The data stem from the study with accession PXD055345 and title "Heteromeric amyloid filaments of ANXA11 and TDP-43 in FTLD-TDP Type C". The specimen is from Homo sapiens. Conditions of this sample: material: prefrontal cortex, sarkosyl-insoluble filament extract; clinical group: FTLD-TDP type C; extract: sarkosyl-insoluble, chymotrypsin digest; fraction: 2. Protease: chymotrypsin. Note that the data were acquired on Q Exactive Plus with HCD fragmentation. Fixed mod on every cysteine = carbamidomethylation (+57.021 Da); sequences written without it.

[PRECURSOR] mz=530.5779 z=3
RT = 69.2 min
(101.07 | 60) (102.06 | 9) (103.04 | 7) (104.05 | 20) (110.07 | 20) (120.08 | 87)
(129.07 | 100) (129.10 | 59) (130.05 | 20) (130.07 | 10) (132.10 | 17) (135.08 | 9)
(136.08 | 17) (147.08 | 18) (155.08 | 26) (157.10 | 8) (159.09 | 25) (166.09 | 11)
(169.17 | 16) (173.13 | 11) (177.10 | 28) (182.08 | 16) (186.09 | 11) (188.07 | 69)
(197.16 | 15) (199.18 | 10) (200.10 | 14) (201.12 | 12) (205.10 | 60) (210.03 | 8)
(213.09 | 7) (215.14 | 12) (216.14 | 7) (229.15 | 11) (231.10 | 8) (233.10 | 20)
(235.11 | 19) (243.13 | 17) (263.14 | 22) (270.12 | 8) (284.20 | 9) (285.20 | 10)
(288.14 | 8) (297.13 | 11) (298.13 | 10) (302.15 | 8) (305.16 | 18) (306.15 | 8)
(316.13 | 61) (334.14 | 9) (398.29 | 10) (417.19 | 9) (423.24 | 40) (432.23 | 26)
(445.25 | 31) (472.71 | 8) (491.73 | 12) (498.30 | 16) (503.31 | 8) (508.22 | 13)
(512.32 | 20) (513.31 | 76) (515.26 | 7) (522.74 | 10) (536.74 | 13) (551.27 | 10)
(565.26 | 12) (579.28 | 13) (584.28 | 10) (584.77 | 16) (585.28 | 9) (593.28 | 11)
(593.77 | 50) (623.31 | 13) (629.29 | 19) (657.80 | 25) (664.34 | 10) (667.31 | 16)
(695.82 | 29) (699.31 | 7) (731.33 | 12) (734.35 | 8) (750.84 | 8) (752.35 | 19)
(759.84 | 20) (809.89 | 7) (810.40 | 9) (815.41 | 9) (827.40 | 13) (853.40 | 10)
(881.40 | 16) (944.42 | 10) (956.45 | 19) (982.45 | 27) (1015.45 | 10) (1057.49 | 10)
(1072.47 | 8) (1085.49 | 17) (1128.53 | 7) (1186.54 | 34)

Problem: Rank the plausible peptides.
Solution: AGAGFTEEKDHLEW (confidence 0.99)

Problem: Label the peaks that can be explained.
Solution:
a_2	101.07
immonium E	102.06
immonium H	110.07
immonium F	120.08
b_2	129.07
immonium W	159.09
int GAG	186.09
b_3	200.10
y_1	205.10
int GFT-H2O	288.14
int GFT	306.15
y_2-H2O	316.13
y_2	334.14
y_4	584.28
y_9-H2O^2+	584.77
y_9^2+	593.77
y_10^2+	667.31
y_11^2+	695.82
y_5	699.31
y_12^2+	731.33
y_13-H2O^2+	750.84
y_13^2+	759.84
y_6	827.40
y_7	956.45
y_8	1085.49
y_9	1186.54

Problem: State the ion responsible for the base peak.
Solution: m/z 129.07 represents b_2, namely the first 2 residues (AG), charge 1+.

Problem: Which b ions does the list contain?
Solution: b2 and b3.